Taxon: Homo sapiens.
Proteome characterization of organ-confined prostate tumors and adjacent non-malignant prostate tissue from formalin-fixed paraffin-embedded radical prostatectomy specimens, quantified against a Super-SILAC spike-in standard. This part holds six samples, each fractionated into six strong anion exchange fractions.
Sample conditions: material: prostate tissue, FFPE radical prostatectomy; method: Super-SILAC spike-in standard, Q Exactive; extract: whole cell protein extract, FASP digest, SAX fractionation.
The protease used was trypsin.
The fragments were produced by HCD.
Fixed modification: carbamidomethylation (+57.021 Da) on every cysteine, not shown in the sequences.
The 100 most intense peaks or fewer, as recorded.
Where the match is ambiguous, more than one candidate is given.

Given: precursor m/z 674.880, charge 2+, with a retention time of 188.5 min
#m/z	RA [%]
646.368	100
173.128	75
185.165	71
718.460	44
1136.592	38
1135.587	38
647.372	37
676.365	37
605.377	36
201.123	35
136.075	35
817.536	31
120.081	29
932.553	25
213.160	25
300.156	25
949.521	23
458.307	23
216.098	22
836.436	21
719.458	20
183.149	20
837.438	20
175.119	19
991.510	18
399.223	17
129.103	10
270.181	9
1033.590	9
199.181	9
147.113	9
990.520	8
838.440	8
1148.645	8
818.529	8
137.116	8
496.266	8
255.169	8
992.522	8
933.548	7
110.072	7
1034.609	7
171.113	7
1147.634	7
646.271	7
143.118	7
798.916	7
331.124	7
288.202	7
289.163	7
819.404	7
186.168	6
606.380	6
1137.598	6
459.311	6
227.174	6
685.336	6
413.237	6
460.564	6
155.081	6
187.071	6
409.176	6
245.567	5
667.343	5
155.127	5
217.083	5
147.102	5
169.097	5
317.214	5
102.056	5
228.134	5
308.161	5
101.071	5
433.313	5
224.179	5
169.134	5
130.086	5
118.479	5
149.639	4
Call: SLN[+0.9840]TDVLFGLLR (prob. 0.75); or SLNTDVLFGLLR with an M+1 precursor (prob. 0.20)
Either deamidation, or the instrument picked a heavier isotope.
Protein match: Pre-mRNA-splicing factor ATP-dependent RNA helicase PRP16 (DHX38, Q92620)
Protein positions: 658-669
Peaks accounted for (top candidate): 173.13: a2 | 718.46: y6 | 605.38: y5 | 201.12: b2 | 817.54: y7 | 120.08: immonium F | 932.55: y8 | 458.31: y4 | 719.46: y6+i | 175.12: y1 | 1033.59: y9 | 1148.65: y10 | 933.55: y8+i | 288.20: y2 | 606.38: y5+i | 459.31: y4+i